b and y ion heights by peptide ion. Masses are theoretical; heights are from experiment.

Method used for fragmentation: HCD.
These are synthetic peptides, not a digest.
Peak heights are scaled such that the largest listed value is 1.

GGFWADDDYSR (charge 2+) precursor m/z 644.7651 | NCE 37
115.050=0.01 b2
175.119=0.22 y1
262.119=0.10 b3
262.151=0.11 y2
425.214=0.63 y3
448.198=0.10 b4
514.209=0.01 y8++
519.235=0.04 b5
540.241=0.40 y4
655.268=0.47 y5
770.295=0.51 y6
841.332=1.00 y7
1027.412=0.29 y8
1174.480=0.01 y9

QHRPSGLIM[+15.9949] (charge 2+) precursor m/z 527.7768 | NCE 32
166.053=1.00 y1
279.137=0.20 y2
388.712=0.03 b7++
445.254=0.03 b8++
463.747=0.04 y8++
519.279=0.14 b4
633.328=0.04 y6
663.332=0.06 b6
776.416=0.32 b7
789.429=0.07 y7
889.500=0.15 b8

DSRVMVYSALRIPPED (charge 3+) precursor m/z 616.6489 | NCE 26
134.045=0.15 y1
360.140=0.10 y3
457.193=0.46 y4
570.277=0.05 y5
589.276=0.08 b5
639.835=0.41 b11++
688.345=0.18 b6
696.377=1.00 b12++
726.378=0.08 y6
744.903=0.20 b13++
745.390=0.14 y13++
839.462=0.11 y7
857.951=0.39 b15++

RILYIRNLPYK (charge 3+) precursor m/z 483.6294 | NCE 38
147.113=0.23 y1
270.192=0.03 b2
310.176=0.06 y2
383.277=0.07 b3
407.229=0.04 y3
408.266=0.23 b6++
465.288=1.00 b7++
521.830=0.36 b8++
546.340=0.09 b4
570.356=0.10 b9++
651.888=0.07 b10++
659.424=0.06 b5
1139.705=0.01 b9

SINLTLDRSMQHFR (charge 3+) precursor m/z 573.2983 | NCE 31
175.119=0.04 y1
201.123=0.13 b2
315.166=0.08 b3
322.187=0.01 y2
459.246=0.01 y3
481.243=0.08 y7++
538.756=0.03 y8++
587.305=0.01 y4
595.298=0.10 y9++
645.822=0.35 y10++
698.854=0.01 b12++
702.364=0.22 y11++
759.386=1.00 y12++
815.928=0.01 y13++